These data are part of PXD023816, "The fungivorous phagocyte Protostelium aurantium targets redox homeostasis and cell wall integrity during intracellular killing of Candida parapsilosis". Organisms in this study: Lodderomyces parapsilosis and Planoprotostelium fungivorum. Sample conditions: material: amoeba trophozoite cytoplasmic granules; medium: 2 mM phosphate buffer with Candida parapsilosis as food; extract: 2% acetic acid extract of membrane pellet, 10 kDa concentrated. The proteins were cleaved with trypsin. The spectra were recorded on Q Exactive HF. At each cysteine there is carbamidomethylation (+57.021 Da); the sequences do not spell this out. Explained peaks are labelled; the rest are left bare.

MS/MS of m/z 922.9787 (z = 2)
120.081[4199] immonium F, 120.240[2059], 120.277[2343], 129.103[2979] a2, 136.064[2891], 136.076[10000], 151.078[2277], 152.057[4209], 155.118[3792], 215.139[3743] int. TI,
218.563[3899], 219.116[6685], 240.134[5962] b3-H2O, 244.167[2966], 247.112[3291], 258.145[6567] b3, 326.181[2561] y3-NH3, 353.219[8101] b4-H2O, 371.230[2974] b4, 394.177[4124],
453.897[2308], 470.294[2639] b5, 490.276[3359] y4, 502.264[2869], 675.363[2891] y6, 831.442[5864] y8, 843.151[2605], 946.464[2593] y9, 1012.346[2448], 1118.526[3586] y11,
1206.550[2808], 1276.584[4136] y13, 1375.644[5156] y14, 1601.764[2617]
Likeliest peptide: GVTIVVASGDDGVANFPAR (high)
Mass error: +0.0 ppm; Share of listed intensity explained: 51%; Backbone bonds with an ion: 9 of 18; Organism: Planoprotostelium fungivorum; Order not fixed by the main ion series: G1-T3, A7-S8, G9-D10, G12-V13, A14-N15, F16-R19